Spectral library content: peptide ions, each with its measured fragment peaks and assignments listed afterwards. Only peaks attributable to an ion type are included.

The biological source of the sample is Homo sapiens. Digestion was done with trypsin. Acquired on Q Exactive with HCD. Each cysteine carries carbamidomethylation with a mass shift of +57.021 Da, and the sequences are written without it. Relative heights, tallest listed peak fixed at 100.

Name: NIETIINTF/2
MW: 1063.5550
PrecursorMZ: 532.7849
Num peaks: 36
74.06 19 immonium T
84.04 2 immonium E-H2O
86.10 72 immonium L/I
87.06 12 a1
102.05 4 immonium E
120.08 47 immonium F
166.09 45 y1
187.14 8 TI-CO internal
188.10 10 NT-CO internal
198.09 3 NT-H2O internal
200.14 100 a2
211.11 5 b2-NH3
213.09 11 ET-H2O internal
215.14 9 TI internal
216.10 15 NT internal
228.13 44 b2
231.10 6 ET internal
243.13 2 IE internal
249.12 14 y2-H2O
267.13 18 y2
326.17 19 IET-H2O internal
329.18 5 a3
341.22 3 IIN internal
344.18 12 IET internal
357.18 11 b3
363.17 20 y3-H2O
364.15 7 y3-NH3
440.21 25 b4-H2O
442.26 2 TIIN internal
457.26 3 IETI internal
458.22 13 b4
476.25 4 y4-H2O
477.24 4 y4-NH3
543.31 3 a5
553.30 19 b5-H2O
571.31 5 b5
Conf.: 99%